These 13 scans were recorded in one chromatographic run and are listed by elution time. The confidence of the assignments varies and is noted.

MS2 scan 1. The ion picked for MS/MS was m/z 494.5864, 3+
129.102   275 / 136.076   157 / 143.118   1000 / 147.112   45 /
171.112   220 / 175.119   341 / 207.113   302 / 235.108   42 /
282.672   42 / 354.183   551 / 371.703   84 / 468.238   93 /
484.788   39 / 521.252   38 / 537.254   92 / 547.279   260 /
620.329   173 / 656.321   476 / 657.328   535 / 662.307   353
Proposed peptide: AVQRHDIDTEAAR
Estimated probability: 0.90
Formula: C60H100N22O22
Precursor error: -0.6 ppm
Fragment matches: 143.118: a(2); 171.112: b(2); 175.119: y(1); 354.183: b(6)++; 468.238: b(8)++; 537.254: internal QRHD; 547.279: y(5); 656.321: y(11)++; 662.307: y(6)

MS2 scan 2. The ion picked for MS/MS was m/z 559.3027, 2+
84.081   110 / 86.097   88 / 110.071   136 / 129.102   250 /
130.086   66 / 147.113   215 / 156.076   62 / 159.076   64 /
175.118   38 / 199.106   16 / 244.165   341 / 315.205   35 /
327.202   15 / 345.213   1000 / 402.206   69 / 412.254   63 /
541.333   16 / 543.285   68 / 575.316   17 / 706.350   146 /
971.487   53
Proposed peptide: LTGRDYPPAK
Estimated probability: 0.90
Formula: C50H80N14O15
Precursor error: -1.7 ppm
Fragment matches: 84.081: K-NH3 immonium; 86.097: L/I immonium; 129.102: y(1)-H2O; 130.086: y(1)-NH3; 147.113: y(1); 159.076: internal TG; 244.165: a(3); 315.205: y(3); 402.206: b(7)++; 412.254: y(4); 543.285: b(5); 575.316: y(5); 706.350: b(6); 971.487: b(9)

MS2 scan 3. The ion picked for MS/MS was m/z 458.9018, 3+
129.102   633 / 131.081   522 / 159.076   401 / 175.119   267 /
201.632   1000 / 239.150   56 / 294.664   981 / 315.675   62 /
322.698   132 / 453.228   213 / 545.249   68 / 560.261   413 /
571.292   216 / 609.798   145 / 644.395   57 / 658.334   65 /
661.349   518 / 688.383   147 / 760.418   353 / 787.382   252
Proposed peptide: VREC[+57.0215]LEADRAR
Estimated probability: 0.99
Formula: C54H95N21O19S
Precursor error: +0.1 ppm
Fragment matches: 175.119: y(1); 201.632: y(3)++; 239.150: b(2)-NH3; 294.664: y(5)++; 453.228: parent-NH3+++; 545.249: b(4); 560.261: y(9)++; 571.292: y(5)-NH3; 658.334: b(5); 787.382: b(6)

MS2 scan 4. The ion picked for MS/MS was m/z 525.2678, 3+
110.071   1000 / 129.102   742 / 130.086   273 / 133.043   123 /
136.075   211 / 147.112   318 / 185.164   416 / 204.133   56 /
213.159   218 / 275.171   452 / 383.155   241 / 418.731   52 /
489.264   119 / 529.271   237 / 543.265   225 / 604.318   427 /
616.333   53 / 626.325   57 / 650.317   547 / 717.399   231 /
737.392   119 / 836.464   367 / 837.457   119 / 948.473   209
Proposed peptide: YRNIGIC[+57.0215]AHVDAGK
Estimated probability: 0.99
Formula: C67H108N22O20S
Precursor error: -1.0 ppm
Fragment matches: 110.071: H immonium; 129.102: y(1)-H2O; 130.086: y(1)-NH3; 133.043: C(cam) immonium; 136.075: Y immonium; 147.112: y(1); 204.133: y(2); 275.171: y(3); 489.264: y(5); 543.265: b(9)++; 604.318: b(5); 626.325: y(6); 650.317: b(11)++; 717.399: b(6); 948.473: b(8)

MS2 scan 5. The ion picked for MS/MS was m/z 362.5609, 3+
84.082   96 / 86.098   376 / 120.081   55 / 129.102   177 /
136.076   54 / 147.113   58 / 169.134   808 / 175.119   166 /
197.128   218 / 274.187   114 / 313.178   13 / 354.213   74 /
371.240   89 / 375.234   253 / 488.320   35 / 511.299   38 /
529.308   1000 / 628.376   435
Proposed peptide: LKAPSTLTVR
Estimated probability: 0.90
Formula: C48H88N14O14
Precursor error: +0.4 ppm
Fragment matches: 84.082: K-NH3 immonium; 86.098: L/I immonium; 175.119: y(1); 197.128: b(4)-NH3++; 274.187: y(2); 375.234: y(3); 488.320: y(4)

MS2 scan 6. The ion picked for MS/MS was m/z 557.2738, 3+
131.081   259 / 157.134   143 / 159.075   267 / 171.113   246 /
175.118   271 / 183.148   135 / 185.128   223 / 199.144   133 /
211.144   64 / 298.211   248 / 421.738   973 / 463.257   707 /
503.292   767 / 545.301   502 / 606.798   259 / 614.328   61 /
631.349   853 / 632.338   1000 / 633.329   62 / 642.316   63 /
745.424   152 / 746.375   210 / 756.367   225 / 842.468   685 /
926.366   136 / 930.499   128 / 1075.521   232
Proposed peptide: ASDIAHNC[+57.0215]GLQSIQR
Estimated probability: 0.99
Formula: C67H112N24O24S
Precursor error: -0.4 ppm
Fragment matches: 131.081: a(2); 159.075: b(2); 175.118: y(1); 503.292: y(4); 606.798: y(10)++; 614.328: y(5)-NH3; 631.349: y(5); 642.316: y(11)++; 756.367: y(13)++; 926.366: b(9); 1075.521: y(9)

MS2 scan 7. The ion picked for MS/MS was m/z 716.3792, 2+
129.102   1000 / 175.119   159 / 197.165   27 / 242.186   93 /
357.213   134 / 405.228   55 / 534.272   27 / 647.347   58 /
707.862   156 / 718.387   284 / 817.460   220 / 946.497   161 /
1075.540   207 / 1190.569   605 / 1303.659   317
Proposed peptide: KLDEEVALEMVR
Estimated probability: 0.99
Formula: C61H106N16O21S
Precursor error: -0.0 ppm
Fragment matches: 175.119: y(1); 242.186: b(2); 357.213: b(3); 405.228: y(3); 534.272: y(4); 647.347: y(5); 707.862: parent-NH3++; 718.387: y(6); 817.460: y(7); 946.497: y(8); 1075.540: y(9); 1190.569: y(10); 1303.659: y(11)

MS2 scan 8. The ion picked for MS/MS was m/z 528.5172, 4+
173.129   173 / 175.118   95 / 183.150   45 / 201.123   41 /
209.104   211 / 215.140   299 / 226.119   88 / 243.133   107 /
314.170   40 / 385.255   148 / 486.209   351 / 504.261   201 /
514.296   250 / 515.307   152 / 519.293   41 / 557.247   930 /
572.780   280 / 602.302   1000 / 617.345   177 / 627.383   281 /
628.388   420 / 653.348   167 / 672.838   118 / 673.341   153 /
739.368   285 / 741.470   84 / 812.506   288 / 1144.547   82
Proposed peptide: HAYNAPLSIYELHPGSWR
Estimated probability: 0.90
Formula: C98H139N27O26
Precursor error: +0.6 ppm
Fragment matches: 173.129: internal LS-CO; 175.118: y(1); 201.123: internal LS; 209.104: b(2); 215.140: internal EL-CO; 243.133: internal EL; 486.209: b(4); 557.247: b(5); 572.780: y(9)++; 602.302: y(5); 672.838: y(11)++; 673.341: y(11)++ iso1; 739.368: y(6); 1144.547: y(9)

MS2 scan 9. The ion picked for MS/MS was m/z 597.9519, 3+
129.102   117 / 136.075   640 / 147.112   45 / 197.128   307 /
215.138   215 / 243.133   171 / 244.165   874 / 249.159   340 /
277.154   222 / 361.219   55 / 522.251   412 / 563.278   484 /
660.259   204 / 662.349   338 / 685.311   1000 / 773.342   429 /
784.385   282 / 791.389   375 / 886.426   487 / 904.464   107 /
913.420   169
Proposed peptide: LYLETMQEVYSNSSK
Estimated probability: 0.90
Formula: C78H122N18O28S
Precursor error: -3.2 ppm
Fragment matches: 129.102: y(1)-H2O; 136.075: Y immonium; 147.112: y(1); 215.138: internal LE-CO; 243.133: internal LE; 249.159: a(2); 277.154: b(2); 522.251: y(5); 685.311: y(6); 784.385: y(7); 913.420: y(8)

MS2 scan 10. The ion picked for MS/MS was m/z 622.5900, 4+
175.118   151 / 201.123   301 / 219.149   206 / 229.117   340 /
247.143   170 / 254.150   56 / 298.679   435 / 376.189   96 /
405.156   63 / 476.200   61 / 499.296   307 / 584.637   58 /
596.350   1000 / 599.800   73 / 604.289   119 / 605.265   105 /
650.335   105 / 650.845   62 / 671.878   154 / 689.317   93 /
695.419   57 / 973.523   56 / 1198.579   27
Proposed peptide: VEFVASSKDPVKVQMFVPPLNR
Estimated probability: 0.90
Formula: C114H183N29O31S
Precursor error: -1.9 ppm
Fragment matches: 175.118: y(1); 201.123: a(2); 219.149: internal FV-CO; 229.117: b(2); 247.143: internal FV; 298.679: y(5)++; 376.189: b(3); 499.296: y(4); 596.350: y(5); 695.419: y(6); 973.523: y(8)

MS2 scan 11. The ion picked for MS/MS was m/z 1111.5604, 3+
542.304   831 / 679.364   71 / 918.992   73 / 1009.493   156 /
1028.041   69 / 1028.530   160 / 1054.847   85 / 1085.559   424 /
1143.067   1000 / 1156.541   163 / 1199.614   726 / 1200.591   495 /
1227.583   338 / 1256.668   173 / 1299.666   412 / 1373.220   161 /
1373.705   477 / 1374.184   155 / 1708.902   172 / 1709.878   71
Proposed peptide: AVEGTEYSVLNDAFKGPTLIAFSNEHPGAAAR
Estimated probability: 0.90
Formula: C148H226N40O48
Precursor error: +3.6 ppm
Fragment matches: 542.304: y(6); 679.364: y(7); 918.992: y(18)++; 1009.493: y(10); 1028.041: y(20)++; 1085.559: y(21)++; 1156.541: y(11); 1227.583: y(12); 1373.705: y(26)++; 1708.902: y(17)

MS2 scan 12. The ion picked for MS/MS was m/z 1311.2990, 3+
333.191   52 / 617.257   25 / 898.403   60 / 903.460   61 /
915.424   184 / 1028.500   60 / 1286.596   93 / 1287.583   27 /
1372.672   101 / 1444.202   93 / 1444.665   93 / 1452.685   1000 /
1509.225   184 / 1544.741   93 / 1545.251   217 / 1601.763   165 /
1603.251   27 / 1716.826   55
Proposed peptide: AGMLEDLNALPSGSIVVLHAC[+57.0215]C[+57.0215]HNPTGVDLNLDDWK
Estimated probability: 0.60
Fragment matches: 333.191: y(2); 617.257: b(6); 898.403: b(9)-NH3; 903.460: y(7); 915.424: b(9); 1028.500: b(10); 1372.672: y(12); 1452.685: y(26)++; 1509.225: y(27)++; 1544.741: y(28)++; 1545.251: y(28)++ iso1; 1601.763: y(29)++

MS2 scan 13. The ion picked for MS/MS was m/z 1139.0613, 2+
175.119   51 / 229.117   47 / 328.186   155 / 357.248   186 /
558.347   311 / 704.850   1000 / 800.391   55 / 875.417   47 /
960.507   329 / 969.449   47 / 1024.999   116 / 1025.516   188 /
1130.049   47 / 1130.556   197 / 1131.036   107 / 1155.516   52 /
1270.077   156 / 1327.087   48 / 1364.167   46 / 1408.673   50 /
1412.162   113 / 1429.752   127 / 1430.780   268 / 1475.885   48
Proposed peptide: VEVVTPEDYLGDVMGDLNRR
Estimated probability: 0.90
Formula: C97H157N27O34S
Precursor error: -1.2 ppm
Fragment matches: 175.119: y(1); 229.117: b(2); 328.186: b(3); 558.347: y(4); 704.850: y(12)++; 875.417: y(15)++; 960.507: y(8); 1024.999: y(18)++; 1130.049: parent-H2O++; 1130.556: parent-NH3++; 1408.673: y(12)

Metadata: The sample comes from Pseudomonas putida KT2440. Sample details: strain: PaW85 (KT2440 isogenic); material: whole cells; genotype: truA deletion; medium: M9 glucose + casamino acids; time: mid-log phase. Cleavage enzyme: trypsin. Mass spectrometer: LTQ Orbitrap XL.